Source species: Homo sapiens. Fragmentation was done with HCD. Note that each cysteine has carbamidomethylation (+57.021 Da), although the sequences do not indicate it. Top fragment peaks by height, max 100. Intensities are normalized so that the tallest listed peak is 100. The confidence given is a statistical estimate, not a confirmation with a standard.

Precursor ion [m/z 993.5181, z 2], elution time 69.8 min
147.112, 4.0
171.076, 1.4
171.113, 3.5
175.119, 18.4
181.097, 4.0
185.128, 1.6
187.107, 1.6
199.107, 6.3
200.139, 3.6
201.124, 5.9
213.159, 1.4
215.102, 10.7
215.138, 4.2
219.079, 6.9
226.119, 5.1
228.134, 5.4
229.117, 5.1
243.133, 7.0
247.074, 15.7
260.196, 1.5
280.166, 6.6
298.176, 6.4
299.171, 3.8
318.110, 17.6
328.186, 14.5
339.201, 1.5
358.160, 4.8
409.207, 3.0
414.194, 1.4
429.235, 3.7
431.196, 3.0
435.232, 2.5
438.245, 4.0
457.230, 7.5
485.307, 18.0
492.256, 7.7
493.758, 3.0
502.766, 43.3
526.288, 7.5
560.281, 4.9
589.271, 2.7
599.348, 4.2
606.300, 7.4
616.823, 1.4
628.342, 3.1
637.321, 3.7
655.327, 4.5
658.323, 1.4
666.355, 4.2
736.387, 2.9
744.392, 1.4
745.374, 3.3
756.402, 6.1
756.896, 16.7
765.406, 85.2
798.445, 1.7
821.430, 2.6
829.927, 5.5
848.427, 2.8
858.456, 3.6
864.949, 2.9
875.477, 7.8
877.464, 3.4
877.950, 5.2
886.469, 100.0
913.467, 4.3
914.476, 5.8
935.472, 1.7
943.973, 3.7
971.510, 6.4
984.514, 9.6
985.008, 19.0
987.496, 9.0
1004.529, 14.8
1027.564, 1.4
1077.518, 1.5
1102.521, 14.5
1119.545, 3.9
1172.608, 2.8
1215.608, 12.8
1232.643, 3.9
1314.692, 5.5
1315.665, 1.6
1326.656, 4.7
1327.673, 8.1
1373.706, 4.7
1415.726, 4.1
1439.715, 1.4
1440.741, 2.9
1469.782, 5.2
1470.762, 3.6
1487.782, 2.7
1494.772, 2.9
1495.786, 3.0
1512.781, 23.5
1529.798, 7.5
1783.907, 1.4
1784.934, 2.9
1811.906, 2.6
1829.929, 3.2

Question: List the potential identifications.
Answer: VDLEPTVIDEIRNGPYR
Confidence: near certain

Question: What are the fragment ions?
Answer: [(171.113, "int PT-28"), (175.119, "y1"), (181.097, "int PT-18"), (187.107, "a2"), (199.107, "int PT"), (201.124, "int TV"), (213.159, "int VI"), (215.102, "b2"), (215.138, "int LE-28"), (229.117, "int DL"), (243.133, "int LE"), (280.166, "int PTV-18"), (298.176, "int PTV"), (328.186, "b3"), (358.160, "int DLE"), (429.235, "a4"), (435.232, "y3"), (457.230, "b4"), (492.256, "y4"), (493.758, "y8-18^2"), (502.766, "y8^2"), (526.288, "int PTVID"), (560.281, "y9^2"), (589.271, "y5-17"), (606.300, "y5"), (616.823, "y10^2"), (637.321, "b6-18"), (655.327, "b6"), (666.355, "y11^2"), (736.387, "b7-18"), (745.374, "y6-17"), (756.402, "y13-18^2"), (756.896, "y13-17^2"), (765.406, "y13^2"), (829.927, "y14^2"), (858.456, "y7-17"), (875.477, "y7"), (877.464, "y15-18^2"), (877.950, "y15-17^2"), (886.469, "y15^2"), (935.472, "y16-17^2"), (943.973, "y16^2"), (984.514, "p-18^2"), (985.008, "p-17^2"), (987.496, "y8-17"), (1004.529, "y8"), (1102.521, "y9-17"), (1119.545, "y9"), (1215.608, "y10-17"), (1232.643, "y10"), (1314.692, "y11-17"), (1415.726, "y12-17"), (1494.772, "b13"), (1495.786, "b13+i"), (1512.781, "y13-17"), (1529.798, "y13"), (1783.907, "a16"), (1811.906, "b16")]

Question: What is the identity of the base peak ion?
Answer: mz=886.469; ion=y15^2; description=the last 15 residues (LEPTVIDEIRNGPYR), charge 2+